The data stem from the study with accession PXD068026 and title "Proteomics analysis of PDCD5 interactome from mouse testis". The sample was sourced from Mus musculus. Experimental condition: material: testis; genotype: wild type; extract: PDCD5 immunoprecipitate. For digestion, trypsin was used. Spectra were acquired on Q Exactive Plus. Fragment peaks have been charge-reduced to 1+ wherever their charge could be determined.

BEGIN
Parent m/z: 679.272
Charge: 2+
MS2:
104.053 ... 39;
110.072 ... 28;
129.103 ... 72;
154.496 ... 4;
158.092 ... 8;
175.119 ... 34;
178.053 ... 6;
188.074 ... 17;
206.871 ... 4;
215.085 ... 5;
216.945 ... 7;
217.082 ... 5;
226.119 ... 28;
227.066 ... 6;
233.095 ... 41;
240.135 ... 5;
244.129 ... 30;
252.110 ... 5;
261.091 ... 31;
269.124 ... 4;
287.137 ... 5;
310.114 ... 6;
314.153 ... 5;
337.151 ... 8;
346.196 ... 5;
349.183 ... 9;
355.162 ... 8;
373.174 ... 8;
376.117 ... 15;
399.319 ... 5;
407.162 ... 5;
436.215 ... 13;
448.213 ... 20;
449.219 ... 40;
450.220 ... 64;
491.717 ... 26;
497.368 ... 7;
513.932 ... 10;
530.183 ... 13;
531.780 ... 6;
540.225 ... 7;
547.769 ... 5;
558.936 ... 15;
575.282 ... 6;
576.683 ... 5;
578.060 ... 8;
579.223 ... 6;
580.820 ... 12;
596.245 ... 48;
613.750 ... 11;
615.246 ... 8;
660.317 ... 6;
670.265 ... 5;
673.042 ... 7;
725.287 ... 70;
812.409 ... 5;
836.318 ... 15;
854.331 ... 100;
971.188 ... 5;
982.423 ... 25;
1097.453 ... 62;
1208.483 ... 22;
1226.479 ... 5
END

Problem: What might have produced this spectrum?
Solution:
1. MEDKEEC[Carbamidomethyl]SSSR (very strong)

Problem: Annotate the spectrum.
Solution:
  104.053 M immonium
  158.092 y1-NH3
  175.119 y1
  233.095 a2
  244.129 internal DK
  261.091 b2
  349.183 y3
  355.162 internal EDK-H2O
  373.174 internal EDK
  376.117 b3
  436.215 y4
  491.717 y8^2+
  540.225 y9-H2O^2+
  579.223 y5-NH3
  596.245 y5
  613.750 y10^2+
  615.246 b5-H2O
  670.265 precursor-H2O^2+
  725.287 y6
  836.318 y7-H2O
  854.331 y7
  982.423 y8
  1097.453 y9
  1208.483 y10-H2O

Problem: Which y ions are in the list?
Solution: y1, y3, y4, y5, y6, y7, y8, y9 and y10.

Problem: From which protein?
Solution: Protein deacetylase HDAC6 (Hdac6, Q9Z2V5), residues 838 to 848.

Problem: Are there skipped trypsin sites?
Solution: 1 altogether: after K4.